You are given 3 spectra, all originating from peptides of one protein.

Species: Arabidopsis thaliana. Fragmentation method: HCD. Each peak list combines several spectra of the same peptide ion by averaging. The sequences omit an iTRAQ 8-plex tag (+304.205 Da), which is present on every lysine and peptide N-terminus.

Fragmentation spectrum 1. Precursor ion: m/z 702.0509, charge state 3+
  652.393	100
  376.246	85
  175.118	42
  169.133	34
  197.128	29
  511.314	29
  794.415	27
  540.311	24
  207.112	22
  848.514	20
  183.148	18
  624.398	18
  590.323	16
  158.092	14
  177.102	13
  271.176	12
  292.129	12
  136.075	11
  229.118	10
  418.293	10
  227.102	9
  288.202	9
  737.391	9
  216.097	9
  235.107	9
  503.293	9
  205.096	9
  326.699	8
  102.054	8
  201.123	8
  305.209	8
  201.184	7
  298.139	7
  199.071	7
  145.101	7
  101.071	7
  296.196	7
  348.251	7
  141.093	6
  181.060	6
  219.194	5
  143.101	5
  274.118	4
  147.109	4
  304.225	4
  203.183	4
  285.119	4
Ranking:
  AYLPVVESFGFSSQLR | firm
Fragment ions: 101.071 (imm(Q)), 102.054 (imm(E)), 136.075 (imm(Y)), 158.092 (y1-NH3), 169.133 (internal PV-CO), 175.118 (y1), 177.102 (internal FG-CO), 197.128 (internal PV), 201.123 (internal VE-CO), 205.096 (internal FG), 207.112 (internal SF-CO), 216.097 (internal SQ), 229.118 (internal VE), 235.107 (internal SF), 271.176 (y2-NH3), 274.118 (internal SFG-H2O), 288.202 (y2), 292.129 (internal SFG), 296.196 (internal PVV), 305.209 (intact tag), 348.251 (a1), 376.246 (b1), 503.293 (y4), 511.314 (a2), 590.323 (y5), 624.398 (a3), 652.393 (b3), 737.391 (y6), 794.415 (y7), 848.514 (b5)

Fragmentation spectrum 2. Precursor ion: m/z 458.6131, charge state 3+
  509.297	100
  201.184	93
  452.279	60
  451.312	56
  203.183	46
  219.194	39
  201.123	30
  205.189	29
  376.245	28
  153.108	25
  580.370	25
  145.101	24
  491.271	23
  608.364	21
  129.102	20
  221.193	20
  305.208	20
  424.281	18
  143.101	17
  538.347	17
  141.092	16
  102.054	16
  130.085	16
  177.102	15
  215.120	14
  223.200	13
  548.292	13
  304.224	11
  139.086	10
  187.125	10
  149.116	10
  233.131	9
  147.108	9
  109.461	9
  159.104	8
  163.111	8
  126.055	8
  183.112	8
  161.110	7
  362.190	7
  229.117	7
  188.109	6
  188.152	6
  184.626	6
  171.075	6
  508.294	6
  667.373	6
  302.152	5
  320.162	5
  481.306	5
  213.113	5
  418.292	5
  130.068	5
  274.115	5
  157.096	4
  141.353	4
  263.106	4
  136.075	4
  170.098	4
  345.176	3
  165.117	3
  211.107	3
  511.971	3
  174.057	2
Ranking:
  FGVVESK | firm
Fragment ions: 102.054 (imm(E)), 305.208 (intact tag), 424.281 (a1), 451.312 (y1), 452.279 (b1), 481.306 (a2), 509.297 (b2), 538.347 (y2), 580.370 (a3), 608.364 (b3), 667.373 (y3)

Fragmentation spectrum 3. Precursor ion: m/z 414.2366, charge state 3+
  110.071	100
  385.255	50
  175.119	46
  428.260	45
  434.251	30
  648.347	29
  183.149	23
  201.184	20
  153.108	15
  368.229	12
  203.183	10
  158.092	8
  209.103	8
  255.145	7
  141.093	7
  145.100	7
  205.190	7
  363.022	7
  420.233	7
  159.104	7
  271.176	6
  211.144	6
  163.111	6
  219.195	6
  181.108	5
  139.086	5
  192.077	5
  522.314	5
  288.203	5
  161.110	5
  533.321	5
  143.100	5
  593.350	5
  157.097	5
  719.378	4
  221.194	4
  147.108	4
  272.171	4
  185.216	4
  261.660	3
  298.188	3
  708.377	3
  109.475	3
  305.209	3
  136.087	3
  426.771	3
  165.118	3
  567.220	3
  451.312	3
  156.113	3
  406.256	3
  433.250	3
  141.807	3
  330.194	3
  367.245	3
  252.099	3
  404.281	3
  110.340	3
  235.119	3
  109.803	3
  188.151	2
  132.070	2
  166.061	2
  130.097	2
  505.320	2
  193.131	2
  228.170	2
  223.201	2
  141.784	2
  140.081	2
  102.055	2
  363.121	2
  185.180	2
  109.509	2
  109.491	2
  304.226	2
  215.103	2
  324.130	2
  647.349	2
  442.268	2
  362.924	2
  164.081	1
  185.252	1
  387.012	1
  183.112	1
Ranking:
  EVDAHPIR | firm
Fragment ions: 102.055 (imm(E)), 110.071 (imm(H)), 158.092 (y1-NH3), 175.119 (y1), 181.108 (internal AH-CO), 183.149 (internal PI-CO), 193.131 (y3 2+), 209.103 (internal AH), 211.144 (internal PI), 215.103 (internal VD), 235.119 (internal HP), 261.660 (y4 2+), 271.176 (y2-NH3), 288.203 (y2), 305.209 (intact tag), 324.130 (internal DAH), 367.245 (y3-H2O), 368.229 (y3-NH3), 385.255 (y3), 406.256 (a1), 434.251 (b1), 522.314 (y4), 533.321 (b2), 593.350 (y5), 648.347 (b3), 708.377 (y6), 719.378 (b4)

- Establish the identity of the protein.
  Elongation factor 2 (LOS1, Q9ASR1).

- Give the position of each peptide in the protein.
  FGVVESK (233-239), EVDAHPIR (472-479), AYLPVVESFGFSSQLR (771-786).

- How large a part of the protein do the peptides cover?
  That is 31 of 843 residues, so 4%.